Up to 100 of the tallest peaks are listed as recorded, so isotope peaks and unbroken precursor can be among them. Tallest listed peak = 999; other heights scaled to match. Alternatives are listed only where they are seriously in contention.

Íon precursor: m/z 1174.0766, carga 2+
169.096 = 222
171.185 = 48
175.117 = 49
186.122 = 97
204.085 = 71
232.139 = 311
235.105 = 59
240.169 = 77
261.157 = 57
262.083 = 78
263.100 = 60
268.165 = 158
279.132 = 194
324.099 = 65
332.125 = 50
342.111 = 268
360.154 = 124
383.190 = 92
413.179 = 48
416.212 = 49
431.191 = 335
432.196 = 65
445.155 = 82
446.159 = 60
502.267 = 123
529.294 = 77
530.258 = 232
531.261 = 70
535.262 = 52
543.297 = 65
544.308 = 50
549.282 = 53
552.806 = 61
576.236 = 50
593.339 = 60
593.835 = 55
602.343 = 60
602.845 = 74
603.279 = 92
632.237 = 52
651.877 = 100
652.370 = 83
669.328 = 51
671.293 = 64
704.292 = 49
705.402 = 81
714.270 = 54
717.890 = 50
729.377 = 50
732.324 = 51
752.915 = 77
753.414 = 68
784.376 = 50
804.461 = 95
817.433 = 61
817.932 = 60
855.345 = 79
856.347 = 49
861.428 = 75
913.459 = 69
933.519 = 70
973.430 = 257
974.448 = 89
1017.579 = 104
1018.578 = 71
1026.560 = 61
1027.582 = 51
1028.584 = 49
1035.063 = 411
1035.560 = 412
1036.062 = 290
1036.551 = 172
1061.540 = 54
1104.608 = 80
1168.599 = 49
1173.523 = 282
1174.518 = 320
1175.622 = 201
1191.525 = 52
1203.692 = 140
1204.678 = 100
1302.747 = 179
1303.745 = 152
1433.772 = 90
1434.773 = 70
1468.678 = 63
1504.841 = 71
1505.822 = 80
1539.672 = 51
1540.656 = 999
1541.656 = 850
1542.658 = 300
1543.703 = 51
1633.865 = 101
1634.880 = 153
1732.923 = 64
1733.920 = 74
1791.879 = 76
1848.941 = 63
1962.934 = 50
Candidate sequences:
- LAGKPTHVNVSVVMAEVDGTC[Carbamidomethyl]Y: 99%
Formula: C101H163N27O33S2; Mass error: +1.6 ppm; Backbone bonds with an ion: 11 of 21; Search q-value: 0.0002; Protein: Isoform 1 of Immunoglobulin heavy constant alpha 1 (IGHA1, P01876-1); Position in protein: 332-353; Organism: Homo sapiens; Measured neutral mass: 2346.139 Da
Assignments: 324.099 y2-H2O, 342.111 y2, 552.806 b11^2, 593.339 b12-H2O^2, 602.343 b12^2, 602.845 b12^2+i, 651.877 b13^2, 705.402 b7, 714.270 y6, 752.915 b15^2, 753.414 b15^2+i, 804.461 b8, 817.433 b16^2, 817.932 b16^2+i, 1017.579 b10, 1018.578 b10+i, 1104.608 b11, 1203.692 b12, 1302.747 b13, 1303.745 b13+i, 1433.772 b14, 1434.773 b14+i, 1504.841 b15, 1633.865 b16, 1634.880 b16+i, 1732.923 b17, 1733.920 b17+i

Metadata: The sample was obtained from Homo sapiens. Experimental condition: material: saliva. The proteins had been digested by trypsin. Run on Q Exactive, fragmented with HCD.